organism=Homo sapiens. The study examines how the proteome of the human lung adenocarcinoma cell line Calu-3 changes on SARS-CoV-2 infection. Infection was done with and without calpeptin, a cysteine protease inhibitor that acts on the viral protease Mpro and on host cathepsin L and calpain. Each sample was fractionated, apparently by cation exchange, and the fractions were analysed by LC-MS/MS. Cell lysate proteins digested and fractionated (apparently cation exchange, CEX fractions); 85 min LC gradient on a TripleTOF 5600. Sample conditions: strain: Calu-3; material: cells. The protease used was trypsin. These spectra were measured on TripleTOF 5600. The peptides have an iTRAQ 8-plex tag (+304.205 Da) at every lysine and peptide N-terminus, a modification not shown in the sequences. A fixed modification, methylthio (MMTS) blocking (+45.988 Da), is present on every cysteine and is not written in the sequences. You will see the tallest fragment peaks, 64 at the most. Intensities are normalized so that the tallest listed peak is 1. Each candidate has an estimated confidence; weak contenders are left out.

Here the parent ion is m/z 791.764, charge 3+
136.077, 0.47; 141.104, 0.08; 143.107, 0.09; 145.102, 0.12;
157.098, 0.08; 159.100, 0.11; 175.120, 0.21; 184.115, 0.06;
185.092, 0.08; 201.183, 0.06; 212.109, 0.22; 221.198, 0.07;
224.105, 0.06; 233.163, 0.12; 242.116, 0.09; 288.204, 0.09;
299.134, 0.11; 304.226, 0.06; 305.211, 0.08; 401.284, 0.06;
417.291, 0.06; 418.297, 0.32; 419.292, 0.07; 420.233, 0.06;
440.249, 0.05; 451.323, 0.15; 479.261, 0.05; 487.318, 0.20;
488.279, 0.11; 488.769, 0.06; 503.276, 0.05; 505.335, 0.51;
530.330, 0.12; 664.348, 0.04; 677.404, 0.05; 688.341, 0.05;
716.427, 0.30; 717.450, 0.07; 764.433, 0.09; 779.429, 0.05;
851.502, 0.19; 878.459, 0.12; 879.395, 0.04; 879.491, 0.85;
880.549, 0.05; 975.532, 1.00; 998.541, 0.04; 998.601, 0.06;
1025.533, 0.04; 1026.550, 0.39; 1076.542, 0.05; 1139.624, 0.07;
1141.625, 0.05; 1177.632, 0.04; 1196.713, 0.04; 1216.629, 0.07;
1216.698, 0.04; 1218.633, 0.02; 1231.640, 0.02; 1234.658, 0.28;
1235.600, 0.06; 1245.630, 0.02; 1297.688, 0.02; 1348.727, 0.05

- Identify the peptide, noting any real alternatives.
  * LSPGGYFIGTTPNSFELIR: 99%

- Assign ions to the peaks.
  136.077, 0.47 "Y immonium"; 141.104, 0.08 "none"; 143.107, 0.09 "none"; 145.102, 0.12 "none";
157.098, 0.08 "int. SP-CO"; 159.100, 0.11 "none"; 175.120, 0.21 "y1"; 184.115, 0.06 "none";
185.092, 0.08 "int. SP"; 201.183, 0.06 "none"; 212.109, 0.22 "none"; 221.198, 0.07 "none";
224.105, 0.06 "int. SPG-H2O"; 233.163, 0.12 "none"; 242.116, 0.09 "int. SPG"; 288.204, 0.09 "y2";
299.134, 0.11 "int. PNS"; 304.226, 0.06 "none"; 305.211, 0.08 "whole tag"; 401.284, 0.06 "y3";
417.291, 0.06 "none"; 418.297, 0.32 "b1"; 419.292, 0.07 "none"; 420.233, 0.06 "none";
440.249, 0.05 "none"; 451.323, 0.15 "none"; 479.261, 0.05 "y8-H2O++"; 487.318, 0.20 "b2-H2O";
488.279, 0.11 "none"; 488.769, 0.06 "none"; 503.276, 0.05 "none"; 505.335, 0.51 "b2";
530.330, 0.12 "y4"; 664.348, 0.04 "none"; 677.404, 0.05 "y5"; 688.341, 0.05 "none";
716.427, 0.30 "b5"; 717.450, 0.07 "none"; 764.433, 0.09 "y6"; 779.429, 0.05 "none";
851.502, 0.19 "none"; 878.459, 0.12 "y7"; 879.395, 0.04 "none"; 879.491, 0.85 "b6";
880.549, 0.05 "none"; 975.532, 1.00 "y8"; 998.541, 0.04 "none"; 998.601, 0.06 "none";
1025.533, 0.04 "none"; 1026.550, 0.39 "b7"; 1076.542, 0.05 "none"; 1139.624, 0.07 "b8";
1141.625, 0.05 "none"; 1177.632, 0.04 "y10"; 1196.713, 0.04 "none"; 1216.629, 0.07 "y11-H2O";
1216.698, 0.04 "none"; 1218.633, 0.02 "none"; 1231.640, 0.02 "none"; 1234.658, 0.28 "y11";
1235.600, 0.06 "none"; 1245.630, 0.02 "none"; 1297.688, 0.02 "b10"; 1348.727, 0.05 "none"

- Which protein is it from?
  mRNA cap guanine-N(7) methyltransferase (RNMT, O43148), residues 308 to 326.

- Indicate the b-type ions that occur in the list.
  b1, b2, b5, b6, b7, b8 and b10.

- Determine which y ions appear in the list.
  y1, y2, y3, y4, y5, y6, y7, y8, y10 and y11.